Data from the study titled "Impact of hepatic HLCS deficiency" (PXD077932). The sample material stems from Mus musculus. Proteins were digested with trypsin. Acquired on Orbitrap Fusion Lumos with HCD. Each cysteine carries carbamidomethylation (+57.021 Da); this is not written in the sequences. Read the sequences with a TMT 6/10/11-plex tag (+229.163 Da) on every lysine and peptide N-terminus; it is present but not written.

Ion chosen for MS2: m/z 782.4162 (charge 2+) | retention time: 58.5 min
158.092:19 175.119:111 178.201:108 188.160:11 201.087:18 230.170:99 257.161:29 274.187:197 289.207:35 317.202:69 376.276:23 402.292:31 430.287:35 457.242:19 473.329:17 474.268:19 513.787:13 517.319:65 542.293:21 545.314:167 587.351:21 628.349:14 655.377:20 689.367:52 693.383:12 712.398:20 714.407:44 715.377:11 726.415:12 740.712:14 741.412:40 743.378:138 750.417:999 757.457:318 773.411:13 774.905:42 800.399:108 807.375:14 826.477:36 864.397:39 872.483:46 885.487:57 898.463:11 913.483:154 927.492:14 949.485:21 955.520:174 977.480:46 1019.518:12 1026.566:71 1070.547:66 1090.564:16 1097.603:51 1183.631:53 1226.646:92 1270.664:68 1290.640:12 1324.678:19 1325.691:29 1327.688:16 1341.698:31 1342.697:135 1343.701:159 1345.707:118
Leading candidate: SLDM[Oxidation]DGIIAEVR (prob. 0.99)
Modified residues: oxidation on M4 | Chemical formula: C63[13C]4H115N16[15N]O23S | Theoretical neutral mass: 1562.8177 Da | Precursor mass error: +0.1 ppm | Share of listed intensity explained: 74% | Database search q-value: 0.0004 | Protein match: Keratin, type II cytoskeletal 8 (Krt8, P11679) | Organism: Mus musculus
Ion assignments:
  158.092 y1-NH3
  175.119 y1
  230.170 cleaved tag
  257.161 y2-NH3
  274.187 y2
  289.207 a1
  317.202 b1
  402.292 a2
  430.287 b2
  457.242 y4-NH3
  474.268 y4
  517.319 a3
  545.314 b3
  587.351 y5
  628.349 b4-CH4SO
  743.378 b5-CH4SO
  750.417 precursor-CH4SO++
  757.457 y7
  773.411 precursor-H2O++
  800.399 b6-CH4SO
  807.375 b5
  864.397 b6
  872.483 y8
  913.483 b7-CH4SO
  949.485 a7
  955.520 y9-CH4SO
  977.480 b7
  1019.518 y9
  1026.566 b8-CH4SO
  1070.547 y10-CH4SO
  1090.564 b8
  1097.603 b9-CH4SO
  1183.631 y11-CH4SO
  1226.646 b10-CH4SO
  1290.640 b10